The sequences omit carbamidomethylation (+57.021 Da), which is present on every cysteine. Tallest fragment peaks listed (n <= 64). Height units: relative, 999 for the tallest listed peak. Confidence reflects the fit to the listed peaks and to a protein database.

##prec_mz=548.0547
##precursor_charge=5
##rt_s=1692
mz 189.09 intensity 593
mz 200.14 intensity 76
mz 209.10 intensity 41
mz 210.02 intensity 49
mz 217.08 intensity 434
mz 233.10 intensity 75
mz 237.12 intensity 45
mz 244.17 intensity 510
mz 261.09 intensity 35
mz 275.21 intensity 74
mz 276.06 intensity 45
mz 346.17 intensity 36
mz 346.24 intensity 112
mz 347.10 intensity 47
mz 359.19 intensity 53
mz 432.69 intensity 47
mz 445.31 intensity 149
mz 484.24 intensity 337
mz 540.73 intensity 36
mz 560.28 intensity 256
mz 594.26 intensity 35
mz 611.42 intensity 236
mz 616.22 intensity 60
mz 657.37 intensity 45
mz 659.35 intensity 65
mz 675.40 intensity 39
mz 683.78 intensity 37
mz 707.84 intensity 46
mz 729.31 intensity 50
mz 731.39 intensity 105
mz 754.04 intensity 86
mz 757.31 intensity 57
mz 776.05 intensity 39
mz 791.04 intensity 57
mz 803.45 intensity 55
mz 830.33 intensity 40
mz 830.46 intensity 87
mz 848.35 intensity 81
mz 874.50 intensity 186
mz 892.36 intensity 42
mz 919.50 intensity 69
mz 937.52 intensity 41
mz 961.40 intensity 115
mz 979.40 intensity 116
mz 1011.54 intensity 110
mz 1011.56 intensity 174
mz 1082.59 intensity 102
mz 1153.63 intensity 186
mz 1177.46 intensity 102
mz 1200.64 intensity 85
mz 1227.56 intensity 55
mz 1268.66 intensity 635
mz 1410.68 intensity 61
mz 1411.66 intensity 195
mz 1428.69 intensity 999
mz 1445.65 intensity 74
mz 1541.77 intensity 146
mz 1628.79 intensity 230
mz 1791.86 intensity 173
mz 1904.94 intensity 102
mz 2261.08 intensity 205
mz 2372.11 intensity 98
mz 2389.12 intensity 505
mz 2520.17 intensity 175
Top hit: SEMEM(ox)AHLYSLCDAAHAQTEVAKK
Confidence: 75%
Other contenders: SEM(ox)EMAHLYSLCDAAHAQTEVAKK 20%
The fragments leave the site open.
Measured neutral mass: 2735.237 Da
Ions assigned (top candidate): 1428.69 [y13] | 1268.66 [y12] | 189.09 [a2] | 2389.12 [y21] | 217.08 [b2] | 1628.79 [y15] | 1411.66 [y13-NH3] | 874.50 [y8] | 1153.63 [y11] | 2520.17 [y22] | 1011.56 [y9] | 1791.86 [y16] | 445.31 [y4] | 1541.77 [y14] | 346.24 [y3] | 1177.46 [b10-H2O] | 1082.59 [y10] | 1904.94 [y17] | 2372.11 [y21-NH3] | 754.04 [y20+++] | 200.14 [int. AK] | 233.10 [int. EM-CO] | 275.21 [y2] | 1410.68 [y13-H2O] | 803.45 [y7] | 347.10 [int. CDA] | 276.06 [int. CD] | 209.10 [int. AH] | 675.40 [y6] | 261.09 [int. EM]

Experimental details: The protease used was trypsin. Acquisition was done on Q Exactive Plus.